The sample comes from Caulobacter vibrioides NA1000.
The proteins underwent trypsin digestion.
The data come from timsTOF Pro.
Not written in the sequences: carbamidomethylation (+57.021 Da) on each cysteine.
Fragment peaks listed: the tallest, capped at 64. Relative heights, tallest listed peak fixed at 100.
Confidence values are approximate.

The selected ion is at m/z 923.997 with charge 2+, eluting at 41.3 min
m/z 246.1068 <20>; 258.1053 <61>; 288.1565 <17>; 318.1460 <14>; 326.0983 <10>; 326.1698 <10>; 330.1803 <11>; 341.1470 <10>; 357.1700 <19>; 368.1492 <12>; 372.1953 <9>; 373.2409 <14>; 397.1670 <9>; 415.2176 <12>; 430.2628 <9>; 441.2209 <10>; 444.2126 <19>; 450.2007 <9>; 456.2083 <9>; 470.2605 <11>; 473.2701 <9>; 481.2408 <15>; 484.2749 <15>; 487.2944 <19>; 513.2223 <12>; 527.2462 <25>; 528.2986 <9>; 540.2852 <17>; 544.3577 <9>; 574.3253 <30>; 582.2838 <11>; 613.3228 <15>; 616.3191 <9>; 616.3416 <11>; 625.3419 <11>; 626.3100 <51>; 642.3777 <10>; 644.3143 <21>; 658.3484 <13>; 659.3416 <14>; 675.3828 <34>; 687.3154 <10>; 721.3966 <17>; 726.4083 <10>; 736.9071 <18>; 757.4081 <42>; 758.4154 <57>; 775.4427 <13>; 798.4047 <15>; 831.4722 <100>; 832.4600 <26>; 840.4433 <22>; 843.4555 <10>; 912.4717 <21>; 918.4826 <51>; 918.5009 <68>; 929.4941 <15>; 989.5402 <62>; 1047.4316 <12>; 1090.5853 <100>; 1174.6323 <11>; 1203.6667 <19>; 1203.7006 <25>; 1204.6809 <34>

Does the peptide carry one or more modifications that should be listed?
Nope.

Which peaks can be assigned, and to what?
* 487.2944 = y5
* 574.3253 = y6
* 675.3828 = y7
* 831.4722 = y9
* 918.5009 = y10
* 989.5402 = y11
* 1090.5853 = y12
* 1203.6667 = y13
* 258.1053 = b3
* 357.1700 = b4
* 444.2126 = b5
* 644.3143 = b7
* 757.4081 = b8
* 929.4941 = b10
* 658.3484 = y7-17
* 736.9071 = y16-18^2+
* 513.2223 = b6-18
* 626.3100 = b7-18
* 840.4433 = b9-18
* 246.1068 = int TSG
* 288.1565 = int SSL

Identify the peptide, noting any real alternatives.
DAAVSSLLTASGVTSGVVGR
How sure: almost certain, 99%
Competing matches: none close

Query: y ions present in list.
y5, y6, y7, y9, y10, y11, y12 and y13.